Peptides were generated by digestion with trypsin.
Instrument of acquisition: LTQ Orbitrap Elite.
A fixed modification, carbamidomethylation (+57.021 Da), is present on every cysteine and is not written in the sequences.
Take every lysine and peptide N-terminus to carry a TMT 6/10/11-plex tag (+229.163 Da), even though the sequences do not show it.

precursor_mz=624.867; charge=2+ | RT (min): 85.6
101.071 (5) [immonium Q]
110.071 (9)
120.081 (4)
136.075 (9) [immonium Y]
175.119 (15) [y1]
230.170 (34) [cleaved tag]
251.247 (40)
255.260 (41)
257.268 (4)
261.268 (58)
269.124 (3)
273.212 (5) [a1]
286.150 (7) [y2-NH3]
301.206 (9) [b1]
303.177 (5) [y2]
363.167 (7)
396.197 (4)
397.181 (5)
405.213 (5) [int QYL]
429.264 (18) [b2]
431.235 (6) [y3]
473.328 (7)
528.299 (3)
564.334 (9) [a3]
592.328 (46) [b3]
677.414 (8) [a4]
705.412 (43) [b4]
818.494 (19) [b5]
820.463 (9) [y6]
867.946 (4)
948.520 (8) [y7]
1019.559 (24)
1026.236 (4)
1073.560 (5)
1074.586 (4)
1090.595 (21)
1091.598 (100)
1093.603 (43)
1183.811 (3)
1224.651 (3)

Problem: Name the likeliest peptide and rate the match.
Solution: AQYLIQQR
Confidence: 0.99
Next best: -

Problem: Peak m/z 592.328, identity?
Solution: It is b3 at m/z 592.328: the first 3 residues (AQY), charge 1+.

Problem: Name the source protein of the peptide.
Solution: RNA-binding protein Nova (MGAL_10B056144, A0A8B6DHI6), residues 583 to 590.

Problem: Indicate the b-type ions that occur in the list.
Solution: b1, b2, b3, b4 and b5.

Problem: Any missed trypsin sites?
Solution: Missed sites: 0.